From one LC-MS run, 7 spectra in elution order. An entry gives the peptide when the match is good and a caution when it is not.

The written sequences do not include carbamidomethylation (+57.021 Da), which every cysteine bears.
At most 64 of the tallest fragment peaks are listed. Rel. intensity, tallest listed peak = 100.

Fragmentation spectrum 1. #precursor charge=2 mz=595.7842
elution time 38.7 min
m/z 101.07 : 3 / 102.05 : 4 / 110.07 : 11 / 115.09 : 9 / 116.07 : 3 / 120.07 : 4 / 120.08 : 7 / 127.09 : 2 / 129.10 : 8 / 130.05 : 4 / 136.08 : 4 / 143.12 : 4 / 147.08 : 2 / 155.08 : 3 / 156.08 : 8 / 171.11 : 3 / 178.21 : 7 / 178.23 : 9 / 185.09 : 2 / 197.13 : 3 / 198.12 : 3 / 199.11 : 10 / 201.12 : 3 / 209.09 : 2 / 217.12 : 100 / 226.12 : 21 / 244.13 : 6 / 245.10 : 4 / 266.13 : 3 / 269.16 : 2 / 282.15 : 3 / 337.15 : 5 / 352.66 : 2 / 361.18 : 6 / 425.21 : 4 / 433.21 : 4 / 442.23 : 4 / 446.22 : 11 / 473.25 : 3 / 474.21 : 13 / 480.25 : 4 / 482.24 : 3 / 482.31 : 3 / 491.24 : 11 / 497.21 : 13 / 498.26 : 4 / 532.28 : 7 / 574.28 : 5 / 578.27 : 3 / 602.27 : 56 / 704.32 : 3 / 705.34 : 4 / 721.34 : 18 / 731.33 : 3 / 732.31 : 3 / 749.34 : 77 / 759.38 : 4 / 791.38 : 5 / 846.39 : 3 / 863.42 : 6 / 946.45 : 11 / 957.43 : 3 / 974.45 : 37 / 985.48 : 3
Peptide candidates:
  (-17.03)-QPQHQFPQPT 99%
Marked peaks:
m/z 101.07 : 3 [imm Q] / 102.05 : 4 [y1-18] / 110.07 : 11 [imm H] / 115.09 : 9 [none] / 116.07 : 3 [none] / 120.07 : 4 [y1] / 120.08 : 7 [imm F] / 127.09 : 2 [none] / 129.10 : 8 [none] / 130.05 : 4 [none] / 136.08 : 4 [none] / 143.12 : 4 [none] / 147.08 : 2 [none] / 155.08 : 3 [none] / 156.08 : 8 [none] / 171.11 : 3 [none] / 178.21 : 7 [none] / 178.23 : 9 [none] / 185.09 : 2 [none] / 197.13 : 3 [none] / 198.12 : 3 [PQ-28 internal] / 199.11 : 10 [y2-18] / 201.12 : 3 [none] / 209.09 : 2 [b2] / 217.12 : 100 [y2] / 226.12 : 21 [PQ internal] / 244.13 : 6 [none] / 245.10 : 4 [none] / 266.13 : 3 [QH internal] / 269.16 : 2 [none] / 282.15 : 3 [none] / 337.15 : 5 [b3] / 352.66 : 2 [none] / 361.18 : 6 [none] / 425.21 : 4 [y4-17] / 433.21 : 4 [none] / 442.23 : 4 [y4] / 446.22 : 11 [a4] / 473.25 : 3 [none] / 474.21 : 13 [b4] / 480.25 : 4 [none] / 482.24 : 3 [none] / 482.31 : 3 [none] / 491.24 : 11 [PQHQ internal] / 497.21 : 13 [none] / 498.26 : 4 [none] / 532.28 : 7 [none] / 574.28 : 5 [a5] / 578.27 : 3 [none] / 602.27 : 56 [b5] / 704.32 : 3 [none] / 705.34 : 4 [none] / 721.34 : 18 [a6] / 731.33 : 3 [b6-18] / 732.31 : 3 [b6-17] / 749.34 : 77 [b6] / 759.38 : 4 [none] / 791.38 : 5 [none] / 846.39 : 3 [b7] / 863.42 : 6 [none] / 946.45 : 11 [a8] / 957.43 : 3 [b8-17] / 974.45 : 37 [b8] / 985.48 : 3 [none]

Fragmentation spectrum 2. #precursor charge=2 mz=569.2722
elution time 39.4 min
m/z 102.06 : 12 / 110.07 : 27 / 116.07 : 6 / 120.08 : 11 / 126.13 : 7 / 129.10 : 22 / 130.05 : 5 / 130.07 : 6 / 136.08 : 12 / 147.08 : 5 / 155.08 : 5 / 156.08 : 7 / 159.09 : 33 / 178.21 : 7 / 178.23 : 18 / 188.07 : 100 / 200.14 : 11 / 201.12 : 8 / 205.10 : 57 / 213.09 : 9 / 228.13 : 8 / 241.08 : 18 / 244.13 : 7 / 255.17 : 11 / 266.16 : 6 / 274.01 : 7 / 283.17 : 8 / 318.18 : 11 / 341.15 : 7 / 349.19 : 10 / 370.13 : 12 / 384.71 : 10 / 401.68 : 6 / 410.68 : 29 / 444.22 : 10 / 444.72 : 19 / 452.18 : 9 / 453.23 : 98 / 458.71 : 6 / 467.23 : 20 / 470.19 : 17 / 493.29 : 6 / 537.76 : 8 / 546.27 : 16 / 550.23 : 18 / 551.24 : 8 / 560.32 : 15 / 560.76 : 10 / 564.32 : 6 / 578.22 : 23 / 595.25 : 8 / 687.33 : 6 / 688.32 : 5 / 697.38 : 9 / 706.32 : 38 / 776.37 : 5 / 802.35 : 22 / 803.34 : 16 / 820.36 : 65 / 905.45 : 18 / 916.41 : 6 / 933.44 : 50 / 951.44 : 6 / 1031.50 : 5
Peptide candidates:
  (-17.03)-QEEAHKNIW 98%
Marked peaks:
m/z 102.06 : 12 [imm E] / 110.07 : 27 [imm H] / 116.07 : 6 [none] / 120.08 : 11 [none] / 126.13 : 7 [none] / 129.10 : 22 [none] / 130.05 : 5 [none] / 130.07 : 6 [none] / 136.08 : 12 [none] / 147.08 : 5 [none] / 155.08 : 5 [none] / 156.08 : 7 [none] / 159.09 : 33 [imm W] / 178.21 : 7 [none] / 178.23 : 18 [none] / 188.07 : 100 [none] / 200.14 : 11 [NI-28 internal] / 201.12 : 8 [none] / 205.10 : 57 [y1] / 213.09 : 9 [a2] / 228.13 : 8 [NI internal] / 241.08 : 18 [b2] / 244.13 : 7 [none] / 255.17 : 11 [none] / 266.16 : 6 [HK internal] / 274.01 : 7 [none] / 283.17 : 8 [none] / 318.18 : 11 [y2] / 341.15 : 7 [none] / 349.19 : 10 [y5^2+] / 370.13 : 12 [b3] / 384.71 : 10 [y6^2+] / 401.68 : 6 [b7-18^2+] / 410.68 : 29 [b7^2+] / 444.22 : 10 [none] / 444.72 : 19 [none] / 452.18 : 9 [none] / 453.23 : 98 [none] / 458.71 : 6 [b8-17^2+] / 467.23 : 20 [b8^2+] / 470.19 : 17 [none] / 493.29 : 6 [HKNI internal] / 537.76 : 8 [none] / 546.27 : 16 [none] / 550.23 : 18 [a5] / 551.24 : 8 [none] / 560.32 : 15 [y4] / 560.76 : 10 [parent-17^2+] / 564.32 : 6 [none] / 578.22 : 23 [b5] / 595.25 : 8 [none] / 687.33 : 6 [none] / 688.32 : 5 [none] / 697.38 : 9 [y5] / 706.32 : 38 [b6] / 776.37 : 5 [none] / 802.35 : 22 [b7-18] / 803.34 : 16 [b7-17] / 820.36 : 65 [b7] / 905.45 : 18 [a8] / 916.41 : 6 [b8-17] / 933.44 : 50 [b8] / 951.44 : 6 [none] / 1031.50 : 5 [none]

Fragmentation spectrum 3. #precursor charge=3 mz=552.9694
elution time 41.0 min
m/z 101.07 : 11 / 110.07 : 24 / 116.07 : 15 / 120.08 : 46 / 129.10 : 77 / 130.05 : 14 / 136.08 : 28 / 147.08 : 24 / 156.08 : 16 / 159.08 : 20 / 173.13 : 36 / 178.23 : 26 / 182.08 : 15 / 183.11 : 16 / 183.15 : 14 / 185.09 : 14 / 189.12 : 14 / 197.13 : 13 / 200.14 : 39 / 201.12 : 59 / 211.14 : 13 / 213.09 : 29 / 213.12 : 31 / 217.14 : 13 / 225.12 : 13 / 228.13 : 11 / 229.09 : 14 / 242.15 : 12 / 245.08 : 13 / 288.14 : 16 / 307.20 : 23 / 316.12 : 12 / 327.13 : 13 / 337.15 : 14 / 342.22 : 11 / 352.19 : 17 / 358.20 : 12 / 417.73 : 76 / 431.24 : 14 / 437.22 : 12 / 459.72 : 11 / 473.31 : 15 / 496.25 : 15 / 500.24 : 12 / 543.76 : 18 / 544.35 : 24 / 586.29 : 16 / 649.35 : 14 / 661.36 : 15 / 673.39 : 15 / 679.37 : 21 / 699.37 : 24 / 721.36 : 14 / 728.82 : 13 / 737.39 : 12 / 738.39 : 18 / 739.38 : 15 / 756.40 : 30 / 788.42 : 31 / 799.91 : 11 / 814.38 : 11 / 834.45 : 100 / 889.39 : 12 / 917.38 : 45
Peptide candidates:
  GGNSALKQLDEAAKALA 90%
Marked peaks:
m/z 101.07 : 11 [imm Q] / 110.07 : 24 [none] / 116.07 : 15 [none] / 120.08 : 46 [none] / 129.10 : 77 [none] / 130.05 : 14 [none] / 136.08 : 28 [none] / 147.08 : 24 [none] / 156.08 : 16 [none] / 159.08 : 20 [none] / 173.13 : 36 [none] / 178.23 : 26 [none] / 182.08 : 15 [none] / 183.11 : 16 [none] / 183.15 : 14 [none] / 185.09 : 14 [none] / 189.12 : 14 [none] / 197.13 : 13 [none] / 200.14 : 39 [none] / 201.12 : 59 [none] / 211.14 : 13 [none] / 213.09 : 29 [none] / 213.12 : 31 [none] / 217.14 : 13 [none] / 225.12 : 13 [none] / 228.13 : 11 [none] / 229.09 : 14 [b3] / 242.15 : 12 [none] / 245.08 : 13 [none] / 288.14 : 16 [none] / 307.20 : 23 [none] / 316.12 : 12 [none] / 327.13 : 13 [none] / 337.15 : 14 [none] / 342.22 : 11 [none] / 352.19 : 17 [none] / 358.20 : 12 [none] / 417.73 : 76 [none] / 431.24 : 14 [none] / 437.22 : 12 [none] / 459.72 : 11 [none] / 473.31 : 15 [y5] / 496.25 : 15 [none] / 500.24 : 12 [b6] / 543.76 : 18 [none] / 544.35 : 24 [y6] / 586.29 : 16 [none] / 649.35 : 14 [none] / 661.36 : 15 [none] / 673.39 : 15 [y7] / 679.37 : 21 [none] / 699.37 : 24 [none] / 721.36 : 14 [none] / 728.82 : 13 [none] / 737.39 : 12 [none] / 738.39 : 18 [b8-18] / 739.38 : 15 [b8-17] / 756.40 : 30 [b8] / 788.42 : 31 [y8] / 799.91 : 11 [none] / 814.38 : 11 [none] / 834.45 : 100 [none] / 889.39 : 12 [none] / 917.38 : 45 [none]

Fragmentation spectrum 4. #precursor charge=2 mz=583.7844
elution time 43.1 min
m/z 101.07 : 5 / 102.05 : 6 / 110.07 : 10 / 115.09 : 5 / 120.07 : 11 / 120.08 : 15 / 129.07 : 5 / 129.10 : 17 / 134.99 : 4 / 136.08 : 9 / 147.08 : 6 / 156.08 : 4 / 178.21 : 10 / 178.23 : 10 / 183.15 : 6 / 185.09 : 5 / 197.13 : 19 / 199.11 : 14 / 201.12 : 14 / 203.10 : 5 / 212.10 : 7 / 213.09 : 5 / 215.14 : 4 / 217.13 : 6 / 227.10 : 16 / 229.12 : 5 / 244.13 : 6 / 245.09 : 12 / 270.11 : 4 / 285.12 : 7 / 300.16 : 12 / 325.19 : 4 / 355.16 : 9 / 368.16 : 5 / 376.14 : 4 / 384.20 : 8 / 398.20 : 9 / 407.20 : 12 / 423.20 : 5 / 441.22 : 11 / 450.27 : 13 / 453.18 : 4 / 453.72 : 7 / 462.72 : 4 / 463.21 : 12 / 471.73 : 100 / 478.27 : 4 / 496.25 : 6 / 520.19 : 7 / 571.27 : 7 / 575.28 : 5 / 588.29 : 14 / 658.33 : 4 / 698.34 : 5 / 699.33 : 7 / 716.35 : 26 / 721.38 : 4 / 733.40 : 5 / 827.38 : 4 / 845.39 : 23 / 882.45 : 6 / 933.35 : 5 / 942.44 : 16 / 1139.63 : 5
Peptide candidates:
  (-17.03)-QIPEQFRHE 98%
Marked peaks:
m/z 101.07 : 5 [imm Q] / 102.05 : 6 [imm E] / 110.07 : 10 [imm H] / 115.09 : 5 [none] / 120.07 : 11 [none] / 120.08 : 15 [imm F] / 129.07 : 5 [none] / 129.10 : 17 [none] / 134.99 : 4 [none] / 136.08 : 9 [none] / 147.08 : 6 [none] / 156.08 : 4 [none] / 178.21 : 10 [none] / 178.23 : 10 [none] / 183.15 : 6 [none] / 185.09 : 5 [none] / 197.13 : 19 [a2] / 199.11 : 14 [PE-28 internal] / 201.12 : 14 [none] / 203.10 : 5 [none] / 212.10 : 7 [none] / 213.09 : 5 [none] / 215.14 : 4 [none] / 217.13 : 6 [none] / 227.10 : 16 [PE internal] / 229.12 : 5 [none] / 244.13 : 6 [none] / 245.09 : 12 [none] / 270.11 : 4 [none] / 285.12 : 7 [y2] / 300.16 : 12 [none] / 325.19 : 4 [none] / 355.16 : 9 [PEQ internal] / 368.16 : 5 [none] / 376.14 : 4 [none] / 384.20 : 8 [none] / 398.20 : 9 [none] / 407.20 : 12 [none] / 423.20 : 5 [y6^2+] / 441.22 : 11 [y3] / 450.27 : 13 [none] / 453.18 : 4 [none] / 453.72 : 7 [none] / 462.72 : 4 [y7-18^2+] / 463.21 : 12 [y7-17^2+] / 471.73 : 100 [y7^2+] / 478.27 : 4 [none] / 496.25 : 6 [none] / 520.19 : 7 [none] / 571.27 : 7 [none] / 575.28 : 5 [none] / 588.29 : 14 [y4] / 658.33 : 4 [PEQFR internal] / 698.34 : 5 [y5-18] / 699.33 : 7 [y5-17] / 716.35 : 26 [y5] / 721.38 : 4 [none] / 733.40 : 5 [none] / 827.38 : 4 [y6-18] / 845.39 : 23 [y6] / 882.45 : 6 [b7] / 933.35 : 5 [none] / 942.44 : 16 [y7] / 1139.63 : 5 [none]

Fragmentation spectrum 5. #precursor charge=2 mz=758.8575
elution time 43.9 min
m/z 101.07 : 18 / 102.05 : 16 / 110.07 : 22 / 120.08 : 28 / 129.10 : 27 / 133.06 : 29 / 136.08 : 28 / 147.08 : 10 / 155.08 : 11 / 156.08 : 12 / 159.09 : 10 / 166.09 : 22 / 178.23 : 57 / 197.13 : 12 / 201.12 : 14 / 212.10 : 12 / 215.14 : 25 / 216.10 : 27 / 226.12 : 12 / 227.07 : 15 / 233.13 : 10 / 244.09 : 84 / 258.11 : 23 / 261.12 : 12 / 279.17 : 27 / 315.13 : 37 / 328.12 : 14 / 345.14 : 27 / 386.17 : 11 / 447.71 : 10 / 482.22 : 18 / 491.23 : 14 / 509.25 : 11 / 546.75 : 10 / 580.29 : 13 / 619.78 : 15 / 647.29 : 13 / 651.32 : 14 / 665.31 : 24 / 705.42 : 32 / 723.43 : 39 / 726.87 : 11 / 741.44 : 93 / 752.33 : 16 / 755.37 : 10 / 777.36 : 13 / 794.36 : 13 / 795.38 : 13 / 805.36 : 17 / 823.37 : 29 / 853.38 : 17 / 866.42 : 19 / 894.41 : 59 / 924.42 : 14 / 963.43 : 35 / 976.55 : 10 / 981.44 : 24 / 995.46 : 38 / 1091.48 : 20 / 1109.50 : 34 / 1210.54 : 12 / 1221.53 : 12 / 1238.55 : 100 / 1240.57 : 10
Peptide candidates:
  DQAAAAHSAASQEIF 99%
Marked peaks:
m/z 101.07 : 18 [imm Q] / 102.05 : 16 [imm E] / 110.07 : 22 [imm H] / 120.08 : 28 [imm F] / 129.10 : 27 [none] / 133.06 : 29 [none] / 136.08 : 28 [none] / 147.08 : 10 [none] / 155.08 : 11 [none] / 156.08 : 12 [none] / 159.09 : 10 [none] / 166.09 : 22 [y1] / 178.23 : 57 [none] / 197.13 : 12 [none] / 201.12 : 14 [none] / 212.10 : 12 [none] / 215.14 : 25 [none] / 216.10 : 27 [a2] / 226.12 : 12 [none] / 227.07 : 15 [b2-17] / 233.13 : 10 [none] / 244.09 : 84 [b2] / 258.11 : 23 [QE internal] / 261.12 : 12 [none] / 279.17 : 27 [y2] / 315.13 : 37 [b3] / 328.12 : 14 [none] / 345.14 : 27 [SQE internal] / 386.17 : 11 [b4] / 447.71 : 10 [b10^2+] / 482.22 : 18 [b11-18^2+] / 491.23 : 14 [b11^2+] / 509.25 : 11 [none] / 546.75 : 10 [b12-17^2+] / 580.29 : 13 [none] / 619.78 : 15 [b13^2+] / 647.29 : 13 [b7-18] / 651.32 : 14 [none] / 665.31 : 24 [b7] / 705.42 : 32 [none] / 723.43 : 39 [none] / 726.87 : 11 [none] / 741.44 : 93 [none] / 752.33 : 16 [b8] / 755.37 : 10 [none] / 777.36 : 13 [none] / 794.36 : 13 [none] / 795.38 : 13 [a9] / 805.36 : 17 [b9-18] / 823.37 : 29 [b9] / 853.38 : 17 [none] / 866.42 : 19 [a10] / 894.41 : 59 [b10] / 924.42 : 14 [none] / 963.43 : 35 [b11-18] / 976.55 : 10 [none] / 981.44 : 24 [b11] / 995.46 : 38 [none] / 1091.48 : 20 [b12-18] / 1109.50 : 34 [b12] / 1210.54 : 12 [none] / 1221.53 : 12 [b13-17] / 1238.55 : 100 [b13] / 1240.57 : 10 [none]

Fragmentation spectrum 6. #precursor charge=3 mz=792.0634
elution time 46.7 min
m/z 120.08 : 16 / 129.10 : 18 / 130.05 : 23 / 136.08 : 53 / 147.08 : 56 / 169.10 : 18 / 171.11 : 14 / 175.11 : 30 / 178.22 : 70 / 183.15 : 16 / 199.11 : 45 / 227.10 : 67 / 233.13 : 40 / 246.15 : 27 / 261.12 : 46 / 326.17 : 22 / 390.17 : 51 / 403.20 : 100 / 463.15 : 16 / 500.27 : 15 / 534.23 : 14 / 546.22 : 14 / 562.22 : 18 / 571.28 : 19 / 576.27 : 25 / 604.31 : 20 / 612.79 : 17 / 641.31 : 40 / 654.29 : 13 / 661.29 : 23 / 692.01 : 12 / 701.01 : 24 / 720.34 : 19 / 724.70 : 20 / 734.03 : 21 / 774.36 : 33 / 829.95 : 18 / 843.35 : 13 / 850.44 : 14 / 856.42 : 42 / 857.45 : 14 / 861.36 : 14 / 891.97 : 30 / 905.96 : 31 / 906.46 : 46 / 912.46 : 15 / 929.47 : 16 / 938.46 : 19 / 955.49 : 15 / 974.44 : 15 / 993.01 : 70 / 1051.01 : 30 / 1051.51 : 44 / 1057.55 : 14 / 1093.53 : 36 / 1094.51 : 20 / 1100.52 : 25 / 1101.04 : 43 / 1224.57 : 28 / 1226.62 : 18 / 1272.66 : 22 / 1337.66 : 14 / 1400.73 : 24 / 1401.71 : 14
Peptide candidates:
  YPEPTEGSIGASGAKRSWPEVVG 90%
Marked peaks:
m/z 120.08 : 16 [none] / 129.10 : 18 [none] / 130.05 : 23 [none] / 136.08 : 53 [imm Y] / 147.08 : 56 [none] / 169.10 : 18 [none] / 171.11 : 14 [none] / 175.11 : 30 [y2] / 178.22 : 70 [none] / 183.15 : 16 [none] / 199.11 : 45 [none] / 227.10 : 67 [none] / 233.13 : 40 [a2] / 246.15 : 27 [none] / 261.12 : 46 [b2] / 326.17 : 22 [PEV internal] / 390.17 : 51 [b3] / 403.20 : 100 [none] / 463.15 : 16 [none] / 500.27 : 15 [y5] / 534.23 : 14 [none] / 546.22 : 14 [none] / 562.22 : 18 [none] / 571.28 : 19 [none] / 576.27 : 25 [none] / 604.31 : 20 [none] / 612.79 : 17 [none] / 641.31 : 40 [none] / 654.29 : 13 [none] / 661.29 : 23 [none] / 692.01 : 12 [none] / 701.01 : 24 [none] / 720.34 : 19 [none] / 724.70 : 20 [none] / 734.03 : 21 [none] / 774.36 : 33 [none] / 829.95 : 18 [none] / 843.35 : 13 [b8-18] / 850.44 : 14 [none] / 856.42 : 42 [none] / 857.45 : 14 [none] / 861.36 : 14 [b8] / 891.97 : 30 [none] / 905.96 : 31 [none] / 906.46 : 46 [none] / 912.46 : 15 [y8-17] / 929.47 : 16 [y8] / 938.46 : 19 [none] / 955.49 : 15 [none] / 974.44 : 15 [b9] / 993.01 : 70 [y20^2+] / 1051.01 : 30 [b20^2+] / 1051.51 : 44 [b20^2+ iso1] / 1057.55 : 14 [none] / 1093.53 : 36 [none] / 1094.51 : 20 [none] / 1100.52 : 25 [b21^2+] / 1101.04 : 43 [none] / 1224.57 : 28 [none] / 1226.62 : 18 [none] / 1272.66 : 22 [y12] / 1337.66 : 14 [none] / 1400.73 : 24 [y14] / 1401.71 : 14 [none]

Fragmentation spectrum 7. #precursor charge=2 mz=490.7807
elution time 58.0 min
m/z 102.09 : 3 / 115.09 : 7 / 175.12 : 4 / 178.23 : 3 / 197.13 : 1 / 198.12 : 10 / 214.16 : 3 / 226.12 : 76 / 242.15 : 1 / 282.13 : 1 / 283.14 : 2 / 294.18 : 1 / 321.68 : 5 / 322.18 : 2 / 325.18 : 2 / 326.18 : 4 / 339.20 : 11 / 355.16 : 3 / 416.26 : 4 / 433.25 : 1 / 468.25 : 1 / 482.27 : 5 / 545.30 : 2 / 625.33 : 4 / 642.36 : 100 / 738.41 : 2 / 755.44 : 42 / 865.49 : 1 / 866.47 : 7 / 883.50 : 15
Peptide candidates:
  PQIPEQIR 50%
  PQIPEQLR 50%
These differ only by I and L, which have the same mass.
Marked peaks (first sequence):
m/z 102.09 : 3 [none] / 115.09 : 7 [none] / 175.12 : 4 [y1] / 178.23 : 3 [none] / 197.13 : 1 [none] / 198.12 : 10 [a2] / 214.16 : 3 [QI-28 internal] / 226.12 : 76 [b2] / 242.15 : 1 [QI internal] / 282.13 : 1 [none] / 283.14 : 2 [none] / 294.18 : 1 [none] / 321.68 : 5 [y5^2+] / 322.18 : 2 [none] / 325.18 : 2 [none] / 326.18 : 4 [none] / 339.20 : 11 [b3] / 355.16 : 3 [PEQ internal] / 416.26 : 4 [y3] / 433.25 : 1 [y7-18^2+] / 468.25 : 1 [QIPE internal] / 482.27 : 5 [parent-17^2+] / 545.30 : 2 [y4] / 625.33 : 4 [y5-17] / 642.36 : 100 [y5] / 738.41 : 2 [y6-17] / 755.44 : 42 [y6] / 865.49 : 1 [y7-18] / 866.47 : 7 [y7-17] / 883.50 : 15 [y7]

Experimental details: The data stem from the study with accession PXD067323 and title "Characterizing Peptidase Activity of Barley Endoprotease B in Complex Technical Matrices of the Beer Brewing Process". The study's record names Hordeum vulgare subsp. vulgare and Komagataella phaffii. Peptides analyzed as is, no protease digest. Note that the data were acquired on Orbitrap Fusion Lumos with HCD fragmentation.